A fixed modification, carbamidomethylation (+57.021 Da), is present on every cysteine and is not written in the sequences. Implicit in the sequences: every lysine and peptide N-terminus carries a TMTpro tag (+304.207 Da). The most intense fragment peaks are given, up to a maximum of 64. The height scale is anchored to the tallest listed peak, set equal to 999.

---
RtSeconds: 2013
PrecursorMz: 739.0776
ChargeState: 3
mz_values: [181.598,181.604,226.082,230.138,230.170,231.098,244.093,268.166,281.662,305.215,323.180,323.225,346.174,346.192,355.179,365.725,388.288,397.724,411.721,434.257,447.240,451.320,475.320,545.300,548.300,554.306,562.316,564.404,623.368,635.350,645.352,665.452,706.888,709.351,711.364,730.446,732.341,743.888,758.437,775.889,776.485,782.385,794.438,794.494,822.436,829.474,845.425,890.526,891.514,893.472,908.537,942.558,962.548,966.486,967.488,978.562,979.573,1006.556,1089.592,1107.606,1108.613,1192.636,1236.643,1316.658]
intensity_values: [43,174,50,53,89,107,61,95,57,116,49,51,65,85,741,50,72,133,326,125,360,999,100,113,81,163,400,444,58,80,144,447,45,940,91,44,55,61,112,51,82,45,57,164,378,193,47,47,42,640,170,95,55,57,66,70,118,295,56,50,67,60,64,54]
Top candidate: EQM(+15.99)IALTEANETLK - high, 99%
Mods: oxidation on M3
Formula: C83[13C]14H165N19[15N]4O32S
Explained intensity: 65%
Organism: Mus musculus
Order not fixed by the main ion series: none
Explained peaks: [(451.320, "y1"), (564.404, "y2"), (665.452, "y3"), (794.494, "y4"), (908.537, "y5"), (979.573, "y6"), (1108.613, "y7"), (434.257, "b1"), (562.316, "b2"), (709.351, "b3"), (822.436, "b4"), (893.472, "b5"), (1006.556, "b6"), (1107.606, "b7"), (1236.643, "b8"), (776.485, "y4-H2O"), (890.526, "y5-H2O"), (891.514, "y5-NH3"), (962.548, "y6-NH3"), (1192.636, "y8-NH3"), (645.352, "b3-CH4SO"), (758.437, "b4-CH4SO"), (829.474, "b5-CH4SO"), (942.558, "b6-CH4SO"), (1089.592, "b7-H2O"), (794.438, "a4"), (978.562, "a6"), (226.082, "internal-NE-H2O"), (231.098, "internal-TE"), (244.093, "internal-NE"), (305.215, "intact tag")]

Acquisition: Sample organism: Mus musculus. Recorded for this sample: multiplex: pooled TMTpro-16plex channels of mixed experimental conditions. The digestion used trypsin. MS/MS on Orbitrap Eclipse, fragmentation by HCD.